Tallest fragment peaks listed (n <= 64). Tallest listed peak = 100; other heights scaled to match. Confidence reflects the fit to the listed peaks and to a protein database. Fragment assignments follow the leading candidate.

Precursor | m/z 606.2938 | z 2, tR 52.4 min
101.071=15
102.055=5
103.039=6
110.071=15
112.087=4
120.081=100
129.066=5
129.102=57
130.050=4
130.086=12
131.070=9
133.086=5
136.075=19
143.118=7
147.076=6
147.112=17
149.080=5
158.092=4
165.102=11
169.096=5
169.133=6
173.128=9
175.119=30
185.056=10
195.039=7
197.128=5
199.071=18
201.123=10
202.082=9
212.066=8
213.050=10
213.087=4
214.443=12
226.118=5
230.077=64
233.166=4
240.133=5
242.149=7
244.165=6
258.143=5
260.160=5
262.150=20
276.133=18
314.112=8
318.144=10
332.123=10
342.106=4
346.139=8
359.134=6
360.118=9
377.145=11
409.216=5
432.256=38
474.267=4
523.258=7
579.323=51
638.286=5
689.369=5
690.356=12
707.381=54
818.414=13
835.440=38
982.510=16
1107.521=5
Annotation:
175.119,y1 +R
262.150,y2 +S
432.256,y4 +GL
579.323,y5 +F
707.381,y6 +Q
835.440,y7 +Q
982.510,y8 +F
230.077,b2 +DN
377.145,b3 +F
158.092,y1-17
689.369,y6-18
690.356,y6-17
818.414,y7-17
409.216,y7-18^2
212.066,b2-18
213.050,b2-17
359.134,b3-18
360.118,b3-17
202.082,a2
173.128,int(LS-28)
201.123,int(LS)
240.133,int(GLS-18)
258.143,int(GLS)
276.133,int(FQ)
101.071,immonium Q
112.087,immonium R-17
120.081,immonium F
Proposed sequence: DNFQQFGLSR
Confidence: 99%
Modified residues: none | Chemical formula: C53H78N16O17 | Calculated monoisotopic mass: 1210.5731 Da | Share of listed intensity explained: 63% | Backbone bonds with an ion: 7 of 9 | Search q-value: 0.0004 | Order not shown by the fragments: D1-N2, G7-L8

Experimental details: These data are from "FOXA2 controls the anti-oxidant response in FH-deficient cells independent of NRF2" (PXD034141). Sample: Mus musculus. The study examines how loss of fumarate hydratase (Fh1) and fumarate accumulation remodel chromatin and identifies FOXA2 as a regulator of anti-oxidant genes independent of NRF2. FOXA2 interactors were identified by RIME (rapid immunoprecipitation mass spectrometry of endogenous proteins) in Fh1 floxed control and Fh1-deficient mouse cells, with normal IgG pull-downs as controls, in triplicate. Proteins were subjected to digestion with trypsin. How were the spectra acquired? On Q Exactive HF, using HCD.